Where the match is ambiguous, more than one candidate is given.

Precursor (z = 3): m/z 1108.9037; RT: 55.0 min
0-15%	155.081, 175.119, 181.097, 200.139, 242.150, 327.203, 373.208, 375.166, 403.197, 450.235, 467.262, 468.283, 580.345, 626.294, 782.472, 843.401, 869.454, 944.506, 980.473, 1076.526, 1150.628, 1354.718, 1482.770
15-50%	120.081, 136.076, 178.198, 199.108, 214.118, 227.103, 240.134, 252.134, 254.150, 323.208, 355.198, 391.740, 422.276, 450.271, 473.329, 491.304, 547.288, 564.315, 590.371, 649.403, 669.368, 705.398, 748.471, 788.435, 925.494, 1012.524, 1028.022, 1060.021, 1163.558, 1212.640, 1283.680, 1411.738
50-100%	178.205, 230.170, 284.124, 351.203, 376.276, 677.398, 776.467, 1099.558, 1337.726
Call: SALTIQLIQNHFVDEYDPTIEDSYRK(tmt)
Match confidence: 60%
Other possibilities: -
Labelled peaks: immonium F 120.081, immonium Y 136.076, intact tag 230.170, b(3)-H2O 254.150, b(4)-H2O 355.198, b(4) 373.208, y(1) 376.276, y(4)²⁺ 391.740, b(5)-H2O 468.283, y(9)²⁺ 669.368, y(4) 782.472, y(9) 1337.726

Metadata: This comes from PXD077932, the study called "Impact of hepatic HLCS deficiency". The sample was prepared from Mus musculus. Sample details: run type: fraction series; material: liver; genotype: Hlcs floxed; time: 24 h fasted; tmt mix: eGFP-injected control and iCre-injected Hlcs liver knockout; fraction: 1. The enzyme used for digestion was trypsin. Acquired on Orbitrap Fusion Lumos with HCD.